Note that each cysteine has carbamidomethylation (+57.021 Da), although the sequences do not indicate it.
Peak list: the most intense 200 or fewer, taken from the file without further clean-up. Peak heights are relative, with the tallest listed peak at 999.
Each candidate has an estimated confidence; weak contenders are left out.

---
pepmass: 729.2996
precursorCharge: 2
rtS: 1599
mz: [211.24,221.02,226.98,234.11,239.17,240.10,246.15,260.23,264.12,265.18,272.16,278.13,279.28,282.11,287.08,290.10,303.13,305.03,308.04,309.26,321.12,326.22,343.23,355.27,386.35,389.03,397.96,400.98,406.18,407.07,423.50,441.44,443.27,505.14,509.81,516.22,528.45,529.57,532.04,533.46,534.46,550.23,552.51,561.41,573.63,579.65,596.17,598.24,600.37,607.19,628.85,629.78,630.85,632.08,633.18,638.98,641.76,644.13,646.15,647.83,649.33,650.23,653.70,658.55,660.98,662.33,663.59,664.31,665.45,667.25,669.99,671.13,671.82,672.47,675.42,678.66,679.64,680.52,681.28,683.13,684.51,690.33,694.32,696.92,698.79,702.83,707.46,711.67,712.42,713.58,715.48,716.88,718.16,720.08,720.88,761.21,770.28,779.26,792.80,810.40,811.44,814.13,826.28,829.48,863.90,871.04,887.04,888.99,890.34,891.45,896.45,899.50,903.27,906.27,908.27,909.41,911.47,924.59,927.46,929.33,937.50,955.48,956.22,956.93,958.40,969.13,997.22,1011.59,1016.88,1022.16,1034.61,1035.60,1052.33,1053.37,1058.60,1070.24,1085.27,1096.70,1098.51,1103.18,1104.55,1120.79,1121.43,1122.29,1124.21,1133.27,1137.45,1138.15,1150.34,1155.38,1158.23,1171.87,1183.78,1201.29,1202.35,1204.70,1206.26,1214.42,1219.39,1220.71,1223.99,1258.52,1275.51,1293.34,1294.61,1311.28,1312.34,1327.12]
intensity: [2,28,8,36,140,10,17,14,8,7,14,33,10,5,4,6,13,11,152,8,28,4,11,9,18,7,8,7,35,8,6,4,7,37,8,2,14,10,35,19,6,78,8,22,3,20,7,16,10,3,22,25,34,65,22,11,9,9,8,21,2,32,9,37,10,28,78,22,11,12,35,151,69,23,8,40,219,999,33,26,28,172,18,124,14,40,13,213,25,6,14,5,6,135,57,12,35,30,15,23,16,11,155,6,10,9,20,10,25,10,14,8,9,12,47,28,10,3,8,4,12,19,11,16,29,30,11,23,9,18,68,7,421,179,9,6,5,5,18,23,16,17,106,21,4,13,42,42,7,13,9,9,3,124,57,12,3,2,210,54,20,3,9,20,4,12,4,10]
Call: THS[+79.9663]PEFETQSSK, secure
Molecular formula: C58H89N16O26P
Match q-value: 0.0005
Measured neutral mass: 1456.585 Da
Order not shown by the fragments: T1-H2, P4-E5, T8-Q9, S11-K12
Interpreted peaks:
221.02  b2-H2O
234.11  y2
239.17  b2
308.04  b3-H3PO4
321.12  y3
406.18  b3
407.07  b3 M+1
550.23  y5
629.78  y11-H3PO4++
632.08  b5
633.18  b5 M+1
662.33  y6-NH3
680.52  prec-H3PO4++
720.08  prec-H2O++
779.26  b6
810.40  b7-H3PO4
826.28  y7
890.34  b7-H2O
891.45  b7-H2O M+1
908.27  b7
909.41  b7 M+1
1052.33  y9
1053.37  y9 M+1
1121.43  y10-H3PO4
1122.29  y10-H3PO4 M+1
1137.45  b9
1201.29  y10-H2O
1219.39  y10

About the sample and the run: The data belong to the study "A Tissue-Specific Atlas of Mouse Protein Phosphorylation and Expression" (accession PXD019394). organism=Mus musculus. Part of a tissue atlas of mouse protein expression and phosphorylation across nine tissues. These runs hold brain protein expression profiled by GeLC-MS, with 12 gel slices, and testis phosphoproteome profiled by SCX fractionation and IMAC enrichment, with 12 fractions each injected twice. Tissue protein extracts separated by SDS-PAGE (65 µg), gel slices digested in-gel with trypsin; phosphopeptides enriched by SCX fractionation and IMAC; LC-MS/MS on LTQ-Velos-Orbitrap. Recorded for this sample: run type: fraction series; material: testis; extract: phosphopeptides, SCX-IMAC enrichment; fraction: 10. The digesting enzyme was trypsin. These are CID spectra. MS2 resolution: low (0.5 m/z tolerance).